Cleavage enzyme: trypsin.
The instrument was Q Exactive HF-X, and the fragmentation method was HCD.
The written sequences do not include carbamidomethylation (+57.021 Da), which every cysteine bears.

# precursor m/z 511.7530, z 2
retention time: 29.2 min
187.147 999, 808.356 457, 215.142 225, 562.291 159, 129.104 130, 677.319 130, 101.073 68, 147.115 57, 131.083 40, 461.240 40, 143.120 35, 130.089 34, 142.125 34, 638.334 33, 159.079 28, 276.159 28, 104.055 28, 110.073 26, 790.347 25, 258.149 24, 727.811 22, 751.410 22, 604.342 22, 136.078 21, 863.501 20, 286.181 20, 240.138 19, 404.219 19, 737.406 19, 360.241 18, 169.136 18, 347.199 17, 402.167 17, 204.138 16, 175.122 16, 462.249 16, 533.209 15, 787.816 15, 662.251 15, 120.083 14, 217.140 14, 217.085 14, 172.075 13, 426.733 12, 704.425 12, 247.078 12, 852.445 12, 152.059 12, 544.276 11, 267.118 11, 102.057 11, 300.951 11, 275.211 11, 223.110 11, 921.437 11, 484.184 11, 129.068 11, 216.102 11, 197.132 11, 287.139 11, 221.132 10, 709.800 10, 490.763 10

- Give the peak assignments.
  101.073 → int(GA-CO)
102.057 → immonium E
104.055 → immonium M
129.068 → int(GA)
129.104 → y1-H2O+
130.089 → y1-NH3+
131.083 → int(TG-CO)
147.115 → y1+
159.079 → int(TG)
187.147 → a2+
197.132 → b2-H2O+
215.142 → b2+
216.102 → int(TGG)
217.085 → int(DT)
247.078 → int(MD)
258.149 → y2-H2O+
276.159 → y2+
287.139 → int(TGGA)
347.199 → y3+
404.219 → y4+
461.240 → y5+
544.276 → y6-H2O+
562.291 → y6+
677.319 → y7+
790.347 → y8-H2O+
808.356 → y8+

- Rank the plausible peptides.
  TIMDTGGAEK
P(correct): 99%
Could also be: none

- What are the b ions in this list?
  b2.

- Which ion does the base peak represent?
  The peak at m/z 187.147 is a2+: the first 2 residues (TI), charge 1+, minus CO.

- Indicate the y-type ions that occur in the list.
  y1, y2, y3, y4, y5, y6, y7 and y8.